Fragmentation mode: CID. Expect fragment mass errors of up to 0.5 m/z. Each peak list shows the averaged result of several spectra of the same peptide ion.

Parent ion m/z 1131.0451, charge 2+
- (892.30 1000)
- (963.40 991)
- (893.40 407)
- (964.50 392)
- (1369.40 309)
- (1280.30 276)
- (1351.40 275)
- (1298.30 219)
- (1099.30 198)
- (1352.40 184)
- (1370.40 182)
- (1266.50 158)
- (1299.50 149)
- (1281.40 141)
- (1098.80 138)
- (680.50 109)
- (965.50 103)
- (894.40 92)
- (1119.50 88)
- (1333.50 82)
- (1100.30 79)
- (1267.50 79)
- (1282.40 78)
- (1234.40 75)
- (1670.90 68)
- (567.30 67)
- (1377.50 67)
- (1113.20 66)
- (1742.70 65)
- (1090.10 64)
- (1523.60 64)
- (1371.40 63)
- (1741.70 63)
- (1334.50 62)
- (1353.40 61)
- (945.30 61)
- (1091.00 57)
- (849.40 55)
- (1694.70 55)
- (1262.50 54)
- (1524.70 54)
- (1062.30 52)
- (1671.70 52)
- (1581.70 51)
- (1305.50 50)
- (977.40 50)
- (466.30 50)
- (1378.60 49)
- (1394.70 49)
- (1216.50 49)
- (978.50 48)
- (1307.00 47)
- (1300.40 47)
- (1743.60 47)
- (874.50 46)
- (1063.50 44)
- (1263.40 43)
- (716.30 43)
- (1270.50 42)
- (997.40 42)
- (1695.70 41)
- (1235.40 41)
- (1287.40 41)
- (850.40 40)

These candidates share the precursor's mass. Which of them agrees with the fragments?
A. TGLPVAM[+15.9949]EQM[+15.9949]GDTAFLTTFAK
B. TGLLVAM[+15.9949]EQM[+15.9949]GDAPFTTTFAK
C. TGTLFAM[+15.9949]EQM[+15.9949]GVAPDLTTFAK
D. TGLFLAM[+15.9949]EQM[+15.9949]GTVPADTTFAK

C; TGTLFAM[+15.9949]EQM[+15.9949]GVAPDLTTFAK. Matched b and y ions per candidate: 7 for A, 5 for B, 17 for C and 4 for D.

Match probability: 0.99
Fragment matches:
- 466.30: y4
- 567.30: y5
- 680.50: y6
- 849.40: b8-H2O
- 874.50: y8-H2O
- 892.30: y8
- 893.40: y8 13C
- 963.40: y9
- 964.50: y9 13C
- 977.40: b9-H2O
- 1119.50: y11
- 1266.50: y12
- 1267.50: y12 13C
- 1270.50: a12
- 1280.30: b12-H2O
- 1298.30: b12
- 1299.50: b12 13C
- 1351.40: b13-H2O
- 1352.40: b13-H2O 13C
- 1369.40: b13
- 1370.40: b13 13C
- 1377.50: y13-NH3
- 1378.60: y13-NH3 13C
- 1394.70: y13
- 1523.60: y14
- 1524.70: y14 13C
- 1581.70: b15
- 1694.70: b16
- 1695.70: b16 13C
- 1741.70: y16
- 1742.70: y16 13C